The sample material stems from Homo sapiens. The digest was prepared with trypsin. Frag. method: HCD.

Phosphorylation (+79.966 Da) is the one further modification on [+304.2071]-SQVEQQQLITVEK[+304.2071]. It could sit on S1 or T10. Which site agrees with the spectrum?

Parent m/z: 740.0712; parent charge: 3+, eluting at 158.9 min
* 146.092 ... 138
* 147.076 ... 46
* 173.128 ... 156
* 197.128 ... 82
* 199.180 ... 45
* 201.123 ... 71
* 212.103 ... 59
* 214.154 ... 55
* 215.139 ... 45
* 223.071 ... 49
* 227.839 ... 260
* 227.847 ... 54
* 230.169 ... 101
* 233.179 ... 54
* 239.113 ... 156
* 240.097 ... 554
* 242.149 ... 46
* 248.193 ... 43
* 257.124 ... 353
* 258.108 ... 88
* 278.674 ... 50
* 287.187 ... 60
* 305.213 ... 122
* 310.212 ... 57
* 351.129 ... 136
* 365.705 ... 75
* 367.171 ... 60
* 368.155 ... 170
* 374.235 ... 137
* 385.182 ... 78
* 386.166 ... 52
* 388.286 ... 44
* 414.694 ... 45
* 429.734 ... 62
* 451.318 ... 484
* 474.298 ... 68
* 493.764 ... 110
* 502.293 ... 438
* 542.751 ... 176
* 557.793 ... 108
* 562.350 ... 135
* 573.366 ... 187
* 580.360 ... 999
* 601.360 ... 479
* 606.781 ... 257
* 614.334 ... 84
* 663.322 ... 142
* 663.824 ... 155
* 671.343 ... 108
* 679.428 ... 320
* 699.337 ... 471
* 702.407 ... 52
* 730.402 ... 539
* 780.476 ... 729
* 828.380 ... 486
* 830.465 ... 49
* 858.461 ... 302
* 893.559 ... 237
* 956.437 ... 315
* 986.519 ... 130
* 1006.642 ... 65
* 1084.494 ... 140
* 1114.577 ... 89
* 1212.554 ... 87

It is S1, and not T10, that fits b3 at 699.337, y4 at 780.476 and b4 at 828.380. The site turns out to be S1: [+304.2071]-S[+79.9663]QVEQQQLITVEK[+304.2071].

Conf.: 99%
Fragment assignments:
451.318  y1
580.360  y2
679.428  y3
780.476  y4
893.559  y5
1006.642  y6
699.337  b3
828.380  b4
956.437  b5
1084.494  b6
1212.554  b7
562.350  y2-H2O
502.293  b2-H3PO4
601.360  b3-H3PO4
730.402  b4-H3PO4
858.461  b5-H3PO4
986.519  b6-H3PO4
1114.577  b7-H3PO4
671.343  a3
173.128  int(TV-CO)
197.128  int(IT-H2O)
201.123  int(TV)
214.154  int(QL-CO)
215.139  int(IT)
240.097  int(EQ-H2O)
242.149  int(QL)
257.124  int(QQ)
258.108  int(EQ)
368.155  int(EQQ-H2O)
385.182  int(QQQ)
386.166  int(EQQ)
305.213  tag ion